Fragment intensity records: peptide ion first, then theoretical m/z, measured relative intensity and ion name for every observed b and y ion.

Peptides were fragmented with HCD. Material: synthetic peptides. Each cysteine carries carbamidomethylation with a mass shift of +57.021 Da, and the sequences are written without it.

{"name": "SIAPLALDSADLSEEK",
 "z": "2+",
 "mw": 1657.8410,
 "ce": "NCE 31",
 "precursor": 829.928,
 "Mz": [147.1128, 201.1234, 272.1605, 276.1554, 369.2133, 405.1980, 482.2973, 492.2300, 605.3141, 694.3512, 720.3410, 729.8698, 791.3781, 878.4102, 993.4371, 1106.5211, 1177.5583, 1290.6423, 1387.6951, 1458.7322],
 "abundance": [17, 78, 29, 16, 12, 5, 8, 27, 26, 100, 16, 23, 9, 43, 64, 65, 81, 21, 45, 11],
 "ion": ["y1", "b2", "b3", "y2", "b4", "y3", "b5", "y4", "y5", "y13++", "y6", "y14++", "y7", "y8", "y9", "y10", "y11", "y12", "y13", "y14"]}

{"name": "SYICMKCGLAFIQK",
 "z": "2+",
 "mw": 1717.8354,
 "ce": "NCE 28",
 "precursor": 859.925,
 "Mz": [147.1128, 251.1026, 275.1714, 364.1867, 388.2554, 524.2173, 535.3239, 592.7667, 598.3199, 606.3610, 655.2578, 666.3009, 678.3353, 734.8773, 776.4665, 783.3528, 816.4089, 936.4971, 943.3834, 1000.4049, 1064.5922, 1113.4890, 1184.5261, 1195.6326, 1331.5945, 1355.6632, 1444.6786, 1468.7473, 1572.7372],
 "abundance": [26, 69, 59, 34, 44, 31, 28, 18, 6, 27, 15, 17, 87, 100, 33, 12, 16, 67, 20, 6, 62, 25, 35, 52, 41, 71, 41, 18, 8],
 "ion": ["y1", "b2", "y2", "b3", "y3", "b4", "y4", "b10++", "y10++", "y5", "b5", "b11++", "y11++", "y12++", "y7", "b6", "y13++", "y8", "b7", "b8", "y9", "b9", "b10", "y10", "b11", "y11", "b12", "y12", "b13"]}

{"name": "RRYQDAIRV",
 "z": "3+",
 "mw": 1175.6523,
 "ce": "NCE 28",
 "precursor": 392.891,
 "Mz": [118.0863, 157.1084, 229.6579, 238.6400, 274.1874, 302.6693, 387.2714, 395.7014, 452.2434, 458.3085, 476.2728, 510.7829, 573.3355, 701.3940, 864.4574],
 "abundance": [9, 16, 3, 6, 22, 7, 44, 64, 49, 100, 28, 17, 56, 9, 12],
 "ion": ["y1", "b2++", "y4++", "b3++", "y2", "b4++", "y3", "b6++", "b7++", "y4", "b3", "y8++", "y5", "y6", "y7"]}

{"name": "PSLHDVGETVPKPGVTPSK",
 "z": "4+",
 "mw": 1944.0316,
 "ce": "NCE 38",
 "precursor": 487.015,
 "Mz": [147.1128, 185.0921, 218.1212, 234.1448, 275.6346, 298.1761, 304.1834, 325.1689, 331.1976, 343.1976, 353.6796, 407.2451, 418.2009, 432.2453, 435.2350, 455.7715, 468.7247, 472.2490, 531.3137, 549.9615, 550.2620, 588.3351, 648.8615, 649.3304, 679.3591, 685.3879, 706.3519, 813.4828, 835.3945, 910.5356, 936.4421, 1035.5105],
 "abundance": [45, 34, 20, 16, 61, 19, 3, 6, 76, 31, 8, 16, 14, 23, 23, 11, 14, 12, 5, 2, 44, 26, 3, 16, 3, 100, 8, 4, 15, 31, 13, 3],
 "ion": ["y1", "b2", "b4++", "y2", "b5++", "b3", "y9+++", "b6++", "y3", "y7++", "b7++", "y8++", "b8++", "y4", "b4", "y9++", "b9++", "b14+++", "y5", "y16+++", "b5", "y6", "y13++", "b6", "b13++", "y7", "b7", "y8", "b8", "y9", "b9", "b10"]}

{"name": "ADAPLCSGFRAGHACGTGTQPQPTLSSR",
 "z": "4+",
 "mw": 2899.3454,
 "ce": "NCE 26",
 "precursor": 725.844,
 "Mz": [175.1190, 187.0713, 258.1085, 262.1510, 330.6874, 349.1830, 355.1612, 443.2431, 462.2671, 468.2453, 563.3148, 596.2631, 628.2759, 629.9457, 660.3675, 670.8118, 672.6319, 704.9828, 706.3304, 786.3458, 788.4261, 814.8564, 851.3972, 865.3803, 880.4078, 881.7553, 885.4789, 893.8911, 944.4149, 1008.4442, 1075.4989, 1120.9999, 1340.6165, 1411.6536],
 "abundance": [1, 7, 5, 1, 14, 3, 1, 31, 3, 1, 4, 1, 1, 2, 100, 1, 1, 1, 1, 1, 2, 1, 2, 2, 7, 2, 22, 3, 9, 37, 1, 3, 1, 1],
 "ion": ["y1", "b2", "b3", "y2", "y6++", "y3", "b4", "y8++", "y4", "b5", "y5", "b18+++", "b6", "b19+++", "y6", "b13++", "b20+++", "b21+++", "b14++", "b15++", "y7", "b16++", "b25+++", "b17++", "b26+++", "y25+++", "y8", "b18++", "b19++", "b20++", "b10", "b22++", "b13", "b14"]}

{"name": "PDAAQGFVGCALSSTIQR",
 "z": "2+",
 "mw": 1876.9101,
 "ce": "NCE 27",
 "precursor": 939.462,
 "Mz": [175.1190, 213.0870, 284.1241, 303.1775, 355.1612, 483.2198, 540.2413, 604.3413, 687.3097, 691.3734, 762.3854, 786.3781, 804.4574, 1035.5251, 1074.4673, 1092.5466, 1191.6150, 1338.6835, 1395.7050, 1523.7634],
 "abundance": [18, 12, 25, 13, 32, 33, 9, 19, 25, 24, 13, 27, 17, 17, 8, 100, 58, 21, 71, 19],
 "ion": ["y1", "b2", "b3", "y2", "b4", "b5", "b6", "y5", "b7", "y6", "y14++", "b8", "y7", "y9", "b11", "y10", "y11", "y12", "y13", "y14"]}

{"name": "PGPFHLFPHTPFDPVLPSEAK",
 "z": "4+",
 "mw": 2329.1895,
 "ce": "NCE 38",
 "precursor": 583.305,
 "Mz": [147.1128, 155.0815, 218.1499, 266.1423, 268.6344, 347.1925, 399.2027, 434.2245, 497.5787, 515.7665, 531.2773, 536.2616, 566.2903, 614.8167, 644.3614, 649.3456, 688.3510, 743.4298, 745.8644, 794.3908, 796.4141, 843.9250, 893.4669, 1030.5258, 1092.5493, 1131.5735, 1490.7216],
 "abundance": [18, 11, 25, 16, 3, 8, 5, 20, 16, 13, 100, 12, 22, 4, 38, 15, 7, 5, 42, 11, 22, 5, 7, 8, 3, 11, 4],
 "ion": ["y1", "b2", "y2", "y5++", "b5++", "y3", "b4", "y4", "b13+++", "b9++", "y5", "b5", "b10++", "b11++", "y6", "b6", "b12++", "y7", "b13++", "b14++", "b7", "b15++", "b8", "b9", "b20++", "b10", "b13"]}

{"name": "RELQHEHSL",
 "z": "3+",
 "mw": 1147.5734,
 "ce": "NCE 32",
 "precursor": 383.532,
 "Mz": [110.0706, 132.1019, 219.1339, 286.1510, 332.6799, 356.1928, 397.2012, 399.2350, 465.7307, 485.2354, 509.2467, 527.2936, 622.2944, 664.3525, 793.3951],
 "abundance": [100, 21, 15, 29, 11, 9, 7, 24, 9, 6, 4, 36, 7, 22, 39],
 "ion": ["imm H", "y1", "y2", "b2", "b5++", "y3", "b6++", "b3", "b7++", "y4", "b8++", "b4", "y5", "b5", "b6"]}